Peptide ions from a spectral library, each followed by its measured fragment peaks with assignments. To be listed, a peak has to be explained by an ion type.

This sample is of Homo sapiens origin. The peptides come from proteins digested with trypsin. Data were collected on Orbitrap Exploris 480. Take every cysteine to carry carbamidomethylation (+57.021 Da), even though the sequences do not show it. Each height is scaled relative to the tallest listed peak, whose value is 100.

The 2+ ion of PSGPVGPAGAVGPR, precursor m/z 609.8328
```text
127.086 <11> = GP-CO internal
155.082 <20> = GP internal
157.097 <10> = a2
175.119 <9> = y1
185.093 <10> = b2
224.103 <8> = b3-H2O
242.114 <14> = b3
254.149 <8> = GPV internal
329.193 <6> = y3
410.241 <12> = a5
438.235 <7> = b5
489.279 <11> = y11 2+
517.793 <7> = y12 2+
556.321 <7> = y6
724.410 <59> = y8
781.431 <100> = y9
880.501 <15> = y10
977.549 <16> = y11
1034.575 <20> = y12
1121.604 <29> = y13
```
Chance of being right: 99%